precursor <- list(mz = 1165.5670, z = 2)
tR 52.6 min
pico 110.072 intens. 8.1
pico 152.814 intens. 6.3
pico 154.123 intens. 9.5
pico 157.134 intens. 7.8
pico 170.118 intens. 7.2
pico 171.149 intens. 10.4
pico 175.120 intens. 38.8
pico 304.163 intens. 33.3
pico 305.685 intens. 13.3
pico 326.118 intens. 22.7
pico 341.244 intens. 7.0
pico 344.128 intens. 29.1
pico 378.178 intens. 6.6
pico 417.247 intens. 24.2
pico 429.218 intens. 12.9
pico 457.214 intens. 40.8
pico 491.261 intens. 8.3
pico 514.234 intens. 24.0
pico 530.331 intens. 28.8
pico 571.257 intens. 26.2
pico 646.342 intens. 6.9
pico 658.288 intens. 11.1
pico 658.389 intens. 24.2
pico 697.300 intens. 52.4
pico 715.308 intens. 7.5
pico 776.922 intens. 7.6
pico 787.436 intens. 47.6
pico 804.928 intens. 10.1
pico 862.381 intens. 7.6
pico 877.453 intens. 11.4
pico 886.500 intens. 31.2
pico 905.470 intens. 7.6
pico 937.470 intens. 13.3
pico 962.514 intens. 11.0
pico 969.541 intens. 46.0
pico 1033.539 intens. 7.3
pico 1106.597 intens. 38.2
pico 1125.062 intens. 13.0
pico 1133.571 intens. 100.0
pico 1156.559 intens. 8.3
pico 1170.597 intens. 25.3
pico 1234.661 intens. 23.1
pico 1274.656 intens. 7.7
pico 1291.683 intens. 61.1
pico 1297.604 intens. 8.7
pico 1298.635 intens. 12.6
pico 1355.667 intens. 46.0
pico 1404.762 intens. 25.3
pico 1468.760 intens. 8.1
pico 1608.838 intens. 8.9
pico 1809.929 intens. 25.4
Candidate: C[Pyro-carbamidomethyl]TVIGGSGFLGQHM[Oxidation]VEQLLER (prob. 70%); another sequence or form (prob. 30%)
Peaks accounted for: {"y1": 175.120, "y2": 304.163, "y3": 417.247, "y4": 530.331, "y5": 658.389, "y6": 787.436, "y7": 886.500, "y8": 1033.539, "y9": 1170.597, "y11": 1355.667, "y12": 1468.760, "y17(2+)": 937.470, "b3": 344.128, "b4": 457.214, "b5": 514.234, "b6": 571.257, "b7": 658.288, "b8": 715.308, "b9": 862.381, "b13": 1297.604, "y8-64": 969.541, "y9-64": 1106.597, "y10-64": 1234.661, "y11-64": 1291.683, "y12-64": 1404.762, "y17-64": 1809.929, "y17-64(2+)": 905.470, "b3-18": 326.118, "b8-18": 697.300, "a4": 429.218, "prec-64(2+)": 1133.571, "prec-18(2+)": 1156.559, "immonium H": 110.072}

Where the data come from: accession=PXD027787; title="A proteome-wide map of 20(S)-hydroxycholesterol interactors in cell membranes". The sample was taken from Mus musculus. The sample: strain: NIH3T3; material: cell lysate; extract: biotinylated 20(S)-hydroxycholesterol probe pulldown. Proteins were digested with trypsin. The data were collected using HCD fragmentation.